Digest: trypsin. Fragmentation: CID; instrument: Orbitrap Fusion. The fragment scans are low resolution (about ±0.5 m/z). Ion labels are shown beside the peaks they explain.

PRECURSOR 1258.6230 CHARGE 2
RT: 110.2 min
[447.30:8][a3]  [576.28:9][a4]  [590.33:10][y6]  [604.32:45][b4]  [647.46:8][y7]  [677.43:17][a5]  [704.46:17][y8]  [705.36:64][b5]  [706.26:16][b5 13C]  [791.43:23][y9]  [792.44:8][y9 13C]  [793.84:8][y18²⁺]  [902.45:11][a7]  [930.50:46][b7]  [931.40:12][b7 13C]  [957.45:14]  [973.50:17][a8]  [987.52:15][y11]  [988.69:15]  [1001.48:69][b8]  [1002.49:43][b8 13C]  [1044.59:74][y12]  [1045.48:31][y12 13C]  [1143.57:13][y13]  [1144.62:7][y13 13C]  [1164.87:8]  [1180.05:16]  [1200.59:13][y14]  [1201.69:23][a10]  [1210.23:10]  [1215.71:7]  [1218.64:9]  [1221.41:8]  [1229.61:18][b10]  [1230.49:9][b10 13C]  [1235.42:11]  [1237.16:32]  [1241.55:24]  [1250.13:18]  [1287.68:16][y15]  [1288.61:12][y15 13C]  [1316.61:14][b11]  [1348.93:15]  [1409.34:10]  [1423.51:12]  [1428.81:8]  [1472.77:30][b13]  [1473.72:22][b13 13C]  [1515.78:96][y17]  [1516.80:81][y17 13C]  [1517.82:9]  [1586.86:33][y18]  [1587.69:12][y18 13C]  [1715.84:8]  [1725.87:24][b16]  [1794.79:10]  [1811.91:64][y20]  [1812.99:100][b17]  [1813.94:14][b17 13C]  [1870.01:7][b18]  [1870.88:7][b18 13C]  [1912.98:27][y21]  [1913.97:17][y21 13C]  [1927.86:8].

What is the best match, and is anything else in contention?
(tmt)-TGSETPQAPMSGVGPVSGGPGGFGR
Confidence: 99%
Lower-ranked matches: none found